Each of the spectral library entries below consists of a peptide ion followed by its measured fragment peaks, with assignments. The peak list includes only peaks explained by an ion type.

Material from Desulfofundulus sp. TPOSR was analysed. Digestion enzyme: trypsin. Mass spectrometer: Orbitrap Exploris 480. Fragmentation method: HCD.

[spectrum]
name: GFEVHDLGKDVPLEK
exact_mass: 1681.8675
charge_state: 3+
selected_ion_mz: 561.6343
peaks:
(102.055,10%) <immonium E>
(110.072,9%) <immonium H>
(120.081,36%) <immonium F>
(129.103,26%) <y1-H2O>
(130.087,11%) <y1-NH3>
(143.119,10%) <internal-LG-CO>
(147.114,20%) <y1>
(171.114,9%) <internal-LG>
(177.103,100%) <a2>
(183.150,15%) <internal-PL-CO>
(205.098,33%) <b2>
(211.145,11%) <internal-PL>
(253.095,9%) <internal-HD>
(258.146,11%) <y2-H2O>
(276.157,12%) <y2>
(334.142,14%) <b3>
(340.189,7%) <internal-PLE>
(366.179,7%) <internal-EVH>
(481.205,7%) <internal-EVHD>
(486.295,43%) <y4>
(499.801,14%) <y9^2+>
(542.624,13%) <y14^3+>
(549.766,8%) <b10^2+>
(625.844,51%) <y11^2+>
(675.379,29%) <y12^2+>
(700.391,17%) <y6>
(730.895,18%) <y13-H2O^2+>
(739.901,47%) <y13^2+>
(885.504,11%) <y8>
(998.592,9%) <y9>
(1113.625,13%) <y10>
Match confidence: 0.99

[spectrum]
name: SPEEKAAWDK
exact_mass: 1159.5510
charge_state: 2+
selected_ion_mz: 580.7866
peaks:
(129.103,39%) <y1-H2O>
(130.087,17%) <y1-NH3>
(147.114,31%) <y1>
(157.098,31%) <a2>
(185.093,33%) <b2>
(262.140,24%) <y2>
(296.126,14%) <b3-H2O>
(314.137,15%) <b3>
(443.184,16%) <b4>
(448.221,15%) <y3>
(479.735,14%) <y8-H2O^2+>
(488.740,11%) <y8^2+>
(519.259,20%) <y4>
(528.266,11%) <y9-H2O^2+>
(537.269,100%) <y9^2+>
(571.778,36%) <precursor-H2O^2+>
(590.297,28%) <y5>
(642.310,10%) <b6>
(713.345,14%) <b7>
(718.389,23%) <y6>
(830.416,14%) <y7-NH3>
(847.435,30%) <y7>
(976.479,43%) <y8>
(1014.460,12%) <b9>
Match confidence: 0.99